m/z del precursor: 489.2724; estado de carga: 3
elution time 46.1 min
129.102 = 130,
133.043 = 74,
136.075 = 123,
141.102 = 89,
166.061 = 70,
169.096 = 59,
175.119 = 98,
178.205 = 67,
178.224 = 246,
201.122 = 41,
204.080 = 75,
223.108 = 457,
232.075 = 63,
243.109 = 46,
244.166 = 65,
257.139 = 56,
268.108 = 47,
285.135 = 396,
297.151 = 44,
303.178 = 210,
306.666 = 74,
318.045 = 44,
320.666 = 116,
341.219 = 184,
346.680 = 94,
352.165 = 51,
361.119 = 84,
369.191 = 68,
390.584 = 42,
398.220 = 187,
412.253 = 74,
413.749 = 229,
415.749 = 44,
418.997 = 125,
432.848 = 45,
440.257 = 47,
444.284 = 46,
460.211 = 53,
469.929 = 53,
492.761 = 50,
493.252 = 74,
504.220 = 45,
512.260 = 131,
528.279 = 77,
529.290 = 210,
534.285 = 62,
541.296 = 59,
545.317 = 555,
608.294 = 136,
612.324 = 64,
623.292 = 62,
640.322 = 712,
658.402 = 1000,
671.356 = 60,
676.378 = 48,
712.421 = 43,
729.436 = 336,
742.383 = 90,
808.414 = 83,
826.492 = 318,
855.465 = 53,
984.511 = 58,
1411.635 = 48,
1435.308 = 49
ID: FHINQPALK[GG]QR
Confidence: confident, 99%
Calculated mass: 1464.7950 Da; Mass error: +0.3 ppm; Intensity explained: 57%; Bond coverage: 9 of 10; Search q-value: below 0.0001; Species: Homo sapiens; Order not fixed by the main ion series: F1-H2
Fragment assignments: 141.102: PA-CO internal | 169.096: PA internal | 175.119: y1 | 243.109: NQ internal | 257.139: a2 | 285.135: b2 | 303.178: y2 | 320.666: b5++ | 369.191: b6++ | 398.220: b3 | 413.749: y6++ | 493.252: HINQ internal | 512.260: b4 | 545.317: y3 | 612.324: a5 | 623.292: b5-NH3 | 640.322: b5 | 658.402: y4 | 729.436: y5 | 808.414: b7 | 826.492: y6

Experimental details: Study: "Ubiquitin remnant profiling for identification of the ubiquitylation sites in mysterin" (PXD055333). The sample derives from Homo sapiens. Recorded for this sample: strain: HEK293T; material: cells; extract: K-ε-GG ubiquitin remnant peptide enrichment. Proteins were digested with trypsin. Instrument used: Orbitrap Fusion Lumos. Fragmentation used: HCD.